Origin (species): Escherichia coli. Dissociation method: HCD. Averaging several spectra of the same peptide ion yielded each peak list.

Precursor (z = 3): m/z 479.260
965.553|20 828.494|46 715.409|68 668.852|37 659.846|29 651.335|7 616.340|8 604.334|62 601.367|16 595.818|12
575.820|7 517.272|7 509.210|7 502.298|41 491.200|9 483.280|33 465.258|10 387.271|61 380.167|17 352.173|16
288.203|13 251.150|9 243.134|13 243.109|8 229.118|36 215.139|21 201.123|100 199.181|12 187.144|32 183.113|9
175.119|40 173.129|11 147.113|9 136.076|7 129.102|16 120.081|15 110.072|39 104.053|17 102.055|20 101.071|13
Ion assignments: 101.071 Imm-Q, 102.055 Imm-E, 110.072 Imm-H, 175.119 y1, 201.123 a2, 229.118 b2, 243.109 internal-GGQ, 251.150 internal-HL, 288.203 y2, 380.167 internal-GGQH, 387.271 y3, 483.280 y8(2+), 502.298 y4, 575.820 y10(2+), 595.818 y11-17(2+), 601.367 y5, 604.334 y11(2+), 659.846 y12-18(2+), 668.852 y12(2+), 715.409 y6, 828.494 y7, 965.553 y8
Best candidate: VEGGQHLNVN[Deamidated]VLR (confident)
Calculated monoisotopic mass: 1434.7579 Da; Backbone bonds with an ion: 11 of 12; Protein match: Autonomous glycyl radical cofactor (grcA, P68066); Residues whose order the peaks leave open: G4-Q5